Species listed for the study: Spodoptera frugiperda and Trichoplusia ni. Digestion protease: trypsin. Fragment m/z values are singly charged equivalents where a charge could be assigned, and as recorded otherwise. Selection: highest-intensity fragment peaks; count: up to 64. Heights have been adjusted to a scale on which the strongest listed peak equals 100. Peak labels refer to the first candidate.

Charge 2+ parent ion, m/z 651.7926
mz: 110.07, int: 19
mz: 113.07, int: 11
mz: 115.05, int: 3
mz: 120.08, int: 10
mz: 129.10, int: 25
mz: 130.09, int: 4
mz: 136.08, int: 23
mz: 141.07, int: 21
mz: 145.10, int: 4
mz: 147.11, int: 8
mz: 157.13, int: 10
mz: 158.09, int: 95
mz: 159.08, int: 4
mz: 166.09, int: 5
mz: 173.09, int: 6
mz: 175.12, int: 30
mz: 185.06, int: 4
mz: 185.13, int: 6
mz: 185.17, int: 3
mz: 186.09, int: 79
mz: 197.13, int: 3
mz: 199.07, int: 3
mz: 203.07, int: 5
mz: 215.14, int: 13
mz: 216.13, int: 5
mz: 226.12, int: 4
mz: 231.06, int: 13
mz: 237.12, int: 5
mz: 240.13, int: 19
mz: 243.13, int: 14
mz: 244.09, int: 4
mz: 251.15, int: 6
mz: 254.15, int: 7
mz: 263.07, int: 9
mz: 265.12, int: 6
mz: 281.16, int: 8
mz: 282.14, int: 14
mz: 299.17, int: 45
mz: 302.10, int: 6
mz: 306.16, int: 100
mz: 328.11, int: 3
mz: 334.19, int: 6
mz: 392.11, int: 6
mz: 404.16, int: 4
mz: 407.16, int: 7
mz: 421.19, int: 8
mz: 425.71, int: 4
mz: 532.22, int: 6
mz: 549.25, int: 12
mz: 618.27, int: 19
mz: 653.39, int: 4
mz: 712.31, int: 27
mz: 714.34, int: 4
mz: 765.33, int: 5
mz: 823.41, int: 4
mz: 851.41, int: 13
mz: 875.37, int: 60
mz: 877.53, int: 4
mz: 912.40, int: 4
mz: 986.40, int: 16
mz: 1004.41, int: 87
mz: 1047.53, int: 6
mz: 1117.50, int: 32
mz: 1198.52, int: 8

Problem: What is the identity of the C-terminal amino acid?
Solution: R, that is, arginine.

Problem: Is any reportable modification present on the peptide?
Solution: No.

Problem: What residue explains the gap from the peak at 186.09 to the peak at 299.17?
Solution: That is a gap of 113.08, so it matches leucine or isoleucine (L/I) (residue mass 113.08).

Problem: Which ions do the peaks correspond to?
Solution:
175.12,y1
306.16,y2
421.19,y3
549.25,y4
712.31,y5
875.37,y6
1004.41,y7
1117.50,y8
186.09,b2
299.17,b3
404.16,y3-NH3
532.22,y4-NH3
986.40,y7-H2O
281.16,b3-H2O
282.14,b3-NH3
158.09,a2
157.13,int AI-CO
185.13,int AI
215.14,int IE-CO
243.13,int IE
244.09,int QD
407.16,int YQD
136.08,immonium Y

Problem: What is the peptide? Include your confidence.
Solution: NAIEYYQDMR (confidence 0.99)